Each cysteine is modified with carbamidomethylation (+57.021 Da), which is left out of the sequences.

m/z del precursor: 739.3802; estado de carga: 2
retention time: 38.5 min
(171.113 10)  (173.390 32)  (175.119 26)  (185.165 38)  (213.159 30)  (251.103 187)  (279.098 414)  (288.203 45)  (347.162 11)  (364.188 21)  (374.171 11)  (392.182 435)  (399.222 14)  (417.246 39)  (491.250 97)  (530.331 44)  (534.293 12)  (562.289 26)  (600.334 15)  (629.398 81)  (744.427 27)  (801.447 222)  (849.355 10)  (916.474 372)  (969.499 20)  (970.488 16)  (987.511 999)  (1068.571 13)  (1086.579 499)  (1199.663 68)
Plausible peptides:
  DYLVADGDVLEIR | 99%
Elemental formula: C65H104N16O23 | Share of listed intensity explained: 99% | Bonds covered: 11 of 12 | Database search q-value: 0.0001 | From protein: Ribosome-binding ATPase YchF (ychF, A0A0D8FXZ4) | Protein positions: 343-355 | Species: Ferrimicrobium acidiphilum | Order not shown by the fragments: D1-Y2
Annotation:
y9 987.511
y10 1086.579
b3 392.182
b2 279.098
y8 916.474
y7 801.447
a2 251.103
b4 491.250
y5 629.398
y11 1199.663
y2 288.203
y4 530.331
y3 417.246
internal LV-CO 185.165
internal LV 213.159
y6 744.427
b5 562.289
y1 175.119
a3 364.188
y9-H2O 969.499
y9-NH3 970.488
y11^2 600.334
internal LVAD 399.222
y10-H2O 1068.571
a5 534.293
b3-H2O 374.171
b8 849.355
internal VA 171.113

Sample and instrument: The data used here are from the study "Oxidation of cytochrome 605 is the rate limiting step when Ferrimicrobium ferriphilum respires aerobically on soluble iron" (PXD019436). Species of origin: Ferrimicrobium acidiphilum DSM 19497. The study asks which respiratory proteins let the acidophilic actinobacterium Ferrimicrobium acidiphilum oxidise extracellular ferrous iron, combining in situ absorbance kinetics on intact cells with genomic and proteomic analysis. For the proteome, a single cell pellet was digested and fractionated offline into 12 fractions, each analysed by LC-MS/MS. Sample details: run type: fraction series; strain: DSM 19497; material: cells; fraction: basic reverse phase fraction 06. Enzymatic digestion was performed using trypsin. Which instrument and fragmentation? Orbitrap Fusion and HCD.